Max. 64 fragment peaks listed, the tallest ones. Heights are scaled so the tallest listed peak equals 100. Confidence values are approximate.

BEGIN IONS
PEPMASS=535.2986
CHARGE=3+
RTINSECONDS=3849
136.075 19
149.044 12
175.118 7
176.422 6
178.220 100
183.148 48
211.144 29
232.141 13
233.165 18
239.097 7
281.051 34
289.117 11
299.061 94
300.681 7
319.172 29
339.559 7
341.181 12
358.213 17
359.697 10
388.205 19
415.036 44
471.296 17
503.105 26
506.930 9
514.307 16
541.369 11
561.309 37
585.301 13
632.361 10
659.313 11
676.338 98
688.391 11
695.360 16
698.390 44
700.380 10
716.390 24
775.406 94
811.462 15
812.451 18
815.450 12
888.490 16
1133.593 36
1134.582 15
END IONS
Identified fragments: 175.118 y1 | 183.148 a2 | 211.144 b2 | 232.141 y2 | 319.172 y3 | 358.213 b3 | 388.205 y6^2 | 471.296 b4 | 561.309 y4 | 659.313 y5-NH3 | 676.338 y5 | 698.390 b7-H2O | 716.390 b7 | 775.406 y6 | 811.462 b8-H2O | 888.490 y7 | 1133.593 y10
Candidate sequences:
* PIFISGTIVDK[+114.0429]SGR (0.99)
Calculated mass: 1602.8730 Da
Matched intensity: 50%
Bond coverage: 10 of 13
Taxon: Homo sapiens
Precursor neutral mass: 1602.874 Da

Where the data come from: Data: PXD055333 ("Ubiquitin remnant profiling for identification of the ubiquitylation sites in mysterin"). Source species: Homo sapiens. Sample details: strain: HEK293T; material: cells; genotype: mysterin RING finger mutant (H4014N) overexpression; extract: K-ε-GG ubiquitin remnant peptide enrichment. Enzymatic digestion was performed using trypsin. The fragmentation method was HCD, and the measurements were made on Orbitrap Fusion Lumos.